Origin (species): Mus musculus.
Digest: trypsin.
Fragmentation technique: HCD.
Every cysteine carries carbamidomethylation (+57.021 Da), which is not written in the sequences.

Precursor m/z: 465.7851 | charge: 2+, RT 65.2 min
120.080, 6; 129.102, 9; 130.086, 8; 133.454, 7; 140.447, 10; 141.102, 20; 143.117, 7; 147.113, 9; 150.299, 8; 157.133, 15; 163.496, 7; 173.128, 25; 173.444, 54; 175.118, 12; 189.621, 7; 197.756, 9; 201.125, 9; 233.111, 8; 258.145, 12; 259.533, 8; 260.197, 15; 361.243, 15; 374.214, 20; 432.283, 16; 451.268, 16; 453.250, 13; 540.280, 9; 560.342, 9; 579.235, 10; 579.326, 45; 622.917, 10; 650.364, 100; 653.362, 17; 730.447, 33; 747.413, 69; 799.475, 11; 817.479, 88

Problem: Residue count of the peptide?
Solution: The peptide has 9 residues.

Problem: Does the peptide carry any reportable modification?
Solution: No.

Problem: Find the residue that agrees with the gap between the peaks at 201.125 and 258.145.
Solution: A difference of 57.020 is observed; it matches glycine (G), residue mass 57.021.

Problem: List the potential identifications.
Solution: ISGLQATLK, firm, 99%

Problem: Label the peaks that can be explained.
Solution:
y_1-H2O: 129.102
y_1-NH3: 130.086
y_1: 147.113
a_2: 173.128
b_2: 201.125
b_3: 258.145
y_2: 260.197
y_3: 361.243
y_4: 432.283
y_5: 560.342
b_7-H2O: 653.362
y_7: 730.447
y_8-H2O: 799.475
y_8: 817.479